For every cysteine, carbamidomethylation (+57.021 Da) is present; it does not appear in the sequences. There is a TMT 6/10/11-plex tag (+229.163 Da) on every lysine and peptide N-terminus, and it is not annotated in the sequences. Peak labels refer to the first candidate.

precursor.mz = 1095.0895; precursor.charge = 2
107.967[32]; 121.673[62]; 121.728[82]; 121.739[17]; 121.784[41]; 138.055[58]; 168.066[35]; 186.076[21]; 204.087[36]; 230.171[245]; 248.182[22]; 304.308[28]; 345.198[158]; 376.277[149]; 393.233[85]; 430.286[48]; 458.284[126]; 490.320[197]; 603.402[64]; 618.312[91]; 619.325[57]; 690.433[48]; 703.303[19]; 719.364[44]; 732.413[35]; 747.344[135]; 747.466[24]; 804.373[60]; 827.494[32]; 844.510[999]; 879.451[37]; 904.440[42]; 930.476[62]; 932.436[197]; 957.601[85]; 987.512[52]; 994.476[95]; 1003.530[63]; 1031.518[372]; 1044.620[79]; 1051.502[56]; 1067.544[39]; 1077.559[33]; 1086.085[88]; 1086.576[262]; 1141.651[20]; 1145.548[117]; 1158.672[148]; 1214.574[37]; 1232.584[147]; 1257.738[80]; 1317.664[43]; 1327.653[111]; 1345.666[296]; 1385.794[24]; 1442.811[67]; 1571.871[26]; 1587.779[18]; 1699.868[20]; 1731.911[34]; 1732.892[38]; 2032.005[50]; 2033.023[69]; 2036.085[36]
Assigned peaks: 844.510 -> y6, 1031.518 -> b7, 1345.666 -> b10, 1086.576 -> precursor-NH3^2+, 230.171 -> whole tag, 490.320 -> y2, 932.436 -> b6, 345.198 -> b1, 376.277 -> y1, 1158.672 -> y9, 1232.584 -> b9, 747.344 -> b4, 458.284 -> b2, 1145.548 -> b8, 1327.653 -> b10-H2O, 618.312 -> b3, 1086.085 -> precursor-H2O^2+, 957.601 -> y7, 1257.738 -> y10, 1044.620 -> y8, 1442.811 -> y12, 603.402 -> y3, 804.373 -> b5, 430.286 -> a2, 690.433 -> y4, 719.364 -> a4, 1317.664 -> a10, 904.440 -> a6, 1214.574 -> b9-H2O, 1731.911 -> y14, 827.494 -> y6-NH3, 1571.871 -> y13, 1385.794 -> y11, 747.466 -> y5, 1699.868 -> b14, 1141.651 -> y9-NH3
Possible sequences:
  DICEGQVNSLPGSINK (99%)
Modifications: only the fixed ones
Precursor mass error: +3.7 ppm
Bond coverage: 15 of 15
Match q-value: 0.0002
Source protein: Complement C3 (C3, P01026)
Residues: 1156-1171
Order not shown by the fragments: none

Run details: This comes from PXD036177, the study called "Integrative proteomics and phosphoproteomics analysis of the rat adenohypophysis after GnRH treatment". The sample analysed here came from Rattus norvegicus. The sample: material: adenohypophysis; multiplexed conditions: negative control and GnRH (gonadorelin) treated. The digesting enzyme was trypsin. The spectra come from Q Exactive HF, and fragmentation was by HCD.